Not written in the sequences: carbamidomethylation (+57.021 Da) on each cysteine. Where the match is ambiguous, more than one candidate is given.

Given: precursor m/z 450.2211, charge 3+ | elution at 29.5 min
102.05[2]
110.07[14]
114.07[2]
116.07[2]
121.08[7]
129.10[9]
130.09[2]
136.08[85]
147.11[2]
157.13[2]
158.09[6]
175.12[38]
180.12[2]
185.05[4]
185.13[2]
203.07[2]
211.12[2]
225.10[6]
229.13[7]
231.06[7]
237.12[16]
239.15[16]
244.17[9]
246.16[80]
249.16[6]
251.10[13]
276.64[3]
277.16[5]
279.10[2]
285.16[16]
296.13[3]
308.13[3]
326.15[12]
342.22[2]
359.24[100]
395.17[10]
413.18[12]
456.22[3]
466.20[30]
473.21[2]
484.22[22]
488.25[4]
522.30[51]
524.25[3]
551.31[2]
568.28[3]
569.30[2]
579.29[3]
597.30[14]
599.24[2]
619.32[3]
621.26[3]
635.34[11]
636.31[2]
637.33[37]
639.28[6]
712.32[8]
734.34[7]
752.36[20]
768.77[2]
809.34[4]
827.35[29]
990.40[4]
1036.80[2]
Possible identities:
  STHSALDDYIAR (prob. 0.99)
Formula: C57H89N17O21; Precursor mass error: -0.3 ppm; Matched intensity: 83%; Bond coverage: 9 of 11; Protein match: Protein transport protein BOS1 (SMACR_05632, A0A8S8ZN08); Residues: 186-197; Organism: Sordaria macrospora; Order not fixed by the main ion series: S1-H3
Annotated peaks:
102.05[2] "none"
110.07[14] "immonium H"
114.07[2] "none"
116.07[2] "none"
121.08[7] "none"
129.10[9] "none"
130.09[2] "none"
136.08[85] "immonium Y"
147.11[2] "none"
157.13[2] "internal AL-28"
158.09[6] "y1-17"
175.12[38] "y1"
180.12[2] "y3(2+)"
185.05[4] "none"
185.13[2] "internal AL"
203.07[2] "internal DD-28"
211.12[2] "none"
225.10[6] "internal HS"
229.13[7] "y2-17"
231.06[7] "internal DD"
237.12[16] "none"
239.15[16] "none"
244.17[9] "none"
246.16[80] "y2"
249.16[6] "internal YI-28"
251.10[13] "internal DY-28"
276.64[3] "none"
277.16[5] "internal YI"
279.10[2] "internal DY"
285.16[16] "none"
296.13[3] "internal HSA"
308.13[3] "b3-18"
326.15[12] "b3"
342.22[2] "y3-17"
359.24[100] "y3"
395.17[10] "b4-18"
413.18[12] "b4"
456.22[3] "a5"
466.20[30] "b5-18"
473.21[2] "none"
484.22[22] "b5"
488.25[4] "none"
522.30[51] "y4"
524.25[3] "none"
551.31[2] "none"
568.28[3] "none"
569.30[2] "a6"
579.29[3] "b6-18"
597.30[14] "b6"
599.24[2] "none"
619.32[3] "y5-18"
621.26[3] "none"
635.34[11] "none"
636.31[2] "none"
637.33[37] "y5"
639.28[6] "none"
712.32[8] "b7"
734.34[7] "y6-18"
752.36[20] "y6"
768.77[2] "none"
809.34[4] "b8-18"
827.35[29] "b8"
990.40[4] "b9"
1036.80[2] "none"

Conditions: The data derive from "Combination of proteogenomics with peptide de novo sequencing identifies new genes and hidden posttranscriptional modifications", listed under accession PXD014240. Species sampled: Sordaria macrospora. Recorded for this sample: strain: R19027 (wild type); genotype: wild type; genome: PRJNA391581; material: mycelium; time: 7 days; medium: BMM liquid medium; method: trypsin digestion, pH 8. Protease: trypsin.